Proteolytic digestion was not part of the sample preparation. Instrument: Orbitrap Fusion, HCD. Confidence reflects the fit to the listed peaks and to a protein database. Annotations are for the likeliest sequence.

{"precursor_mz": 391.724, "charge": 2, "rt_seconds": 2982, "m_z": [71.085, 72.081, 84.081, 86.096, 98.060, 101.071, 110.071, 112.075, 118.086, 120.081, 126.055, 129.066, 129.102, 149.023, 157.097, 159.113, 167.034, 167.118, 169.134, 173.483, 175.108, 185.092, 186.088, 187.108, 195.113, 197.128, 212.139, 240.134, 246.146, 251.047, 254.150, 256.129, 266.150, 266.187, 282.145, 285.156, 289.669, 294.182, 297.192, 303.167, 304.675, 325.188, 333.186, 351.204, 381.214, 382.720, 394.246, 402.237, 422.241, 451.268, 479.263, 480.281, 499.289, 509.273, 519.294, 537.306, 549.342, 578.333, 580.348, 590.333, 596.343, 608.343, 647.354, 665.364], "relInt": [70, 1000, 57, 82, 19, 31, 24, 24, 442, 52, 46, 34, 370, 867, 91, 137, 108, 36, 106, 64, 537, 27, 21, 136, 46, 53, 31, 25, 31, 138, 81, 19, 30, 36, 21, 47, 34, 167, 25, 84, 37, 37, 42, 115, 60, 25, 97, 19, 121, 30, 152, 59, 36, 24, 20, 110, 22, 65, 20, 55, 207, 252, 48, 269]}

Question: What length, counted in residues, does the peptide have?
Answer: The peptide is 9 residues long.

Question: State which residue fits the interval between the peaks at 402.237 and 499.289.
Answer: Spacing 97.052 -> proline (P), residue mass 97.053.

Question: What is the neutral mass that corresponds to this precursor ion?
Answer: 781.433 Da. Working: subtract the proton mass 1.00728 from the m/z, then multiply by 2.

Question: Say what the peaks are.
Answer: y1 = 118.086 | y2 = 175.108 | y3 = 246.146 | y4 = 303.167 | y5 = 402.237 | y6 = 499.289 | y7 = 596.343 | b2 = 187.108 | b4 = 381.214 | b5 = 480.281 | b6 = 537.306 | b7 = 608.343 | b8 = 665.364 | y2-H2O = 157.097 | y4-H2O = 285.156 | b3-H2O = 266.150 | b6-H2O = 519.294 | b7-H2O = 590.333 | b8-H2O = 647.354 | a2 = 159.113 | a7 = 580.348 | parent-H2O 2+ = 382.720 | int. GA-CO = 101.071 | int. GA = 129.066 | int. PP-CO = 167.118 | int. PV-CO = 169.134 | int. SP = 185.092 | int. GAG = 186.088 | int. PP = 195.113 | int. PV = 197.128 | int. PVG = 254.150 | int. SPP = 282.145 | int. PPV = 294.182 | int. PVGA = 325.188 | int. PPVG = 351.204 | int. PPVGA = 422.241 | int. PPVGAG = 479.263 | Imm-V = 72.081

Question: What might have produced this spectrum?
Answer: VSPPVGAGV, near certain

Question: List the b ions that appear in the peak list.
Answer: b2, b4, b5, b6, b7 and b8.